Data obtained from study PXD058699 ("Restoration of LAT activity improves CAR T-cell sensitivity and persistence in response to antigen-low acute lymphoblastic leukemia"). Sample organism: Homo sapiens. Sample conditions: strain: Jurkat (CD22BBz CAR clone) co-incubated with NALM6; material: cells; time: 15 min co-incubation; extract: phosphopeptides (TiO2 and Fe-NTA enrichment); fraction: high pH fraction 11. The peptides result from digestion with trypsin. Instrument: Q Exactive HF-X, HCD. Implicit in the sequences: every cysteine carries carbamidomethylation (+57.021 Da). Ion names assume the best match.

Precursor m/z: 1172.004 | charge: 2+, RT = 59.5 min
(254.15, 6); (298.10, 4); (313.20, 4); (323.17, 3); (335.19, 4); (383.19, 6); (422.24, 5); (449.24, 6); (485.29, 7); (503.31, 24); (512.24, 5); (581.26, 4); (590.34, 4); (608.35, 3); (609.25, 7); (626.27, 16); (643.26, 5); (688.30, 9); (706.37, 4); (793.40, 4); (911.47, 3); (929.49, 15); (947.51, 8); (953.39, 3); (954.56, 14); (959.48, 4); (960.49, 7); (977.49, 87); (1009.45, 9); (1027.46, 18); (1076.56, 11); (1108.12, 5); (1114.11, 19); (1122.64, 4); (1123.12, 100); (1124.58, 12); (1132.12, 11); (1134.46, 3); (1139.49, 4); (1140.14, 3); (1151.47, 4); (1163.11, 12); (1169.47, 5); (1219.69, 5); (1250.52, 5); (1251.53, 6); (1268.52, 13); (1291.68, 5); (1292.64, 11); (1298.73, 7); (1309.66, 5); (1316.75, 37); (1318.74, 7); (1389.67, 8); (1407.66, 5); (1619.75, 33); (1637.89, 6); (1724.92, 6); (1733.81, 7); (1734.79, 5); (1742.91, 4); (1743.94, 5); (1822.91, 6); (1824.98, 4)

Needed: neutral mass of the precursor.
M = (m/z − 1.00728) × 2 = 2341.993 Da.

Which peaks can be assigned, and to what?
y3 (335.19); y4 (449.24); y7 (706.37); y8 (793.40); y10 (977.49); y11 (1076.56); y13 (1292.64); y14 (1407.66); y16 (1619.75); y17 (1733.81); y10-H2O (959.48); y14-H2O (1389.67); b3-H3PO4 (254.15); b4-H3PO4 (383.19); b5-H3PO4 (512.24); b6-H3PO4 (626.27); b9-H3PO4 (953.39); b11-H3PO4 (1169.47); b12-H3PO4 (1268.52); int PDDSEV (643.26)

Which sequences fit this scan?
LS[Phospho]AEENPDDSEVPSSSGINSTK
Estimated confidence: secure, 99%

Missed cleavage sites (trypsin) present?
There are none.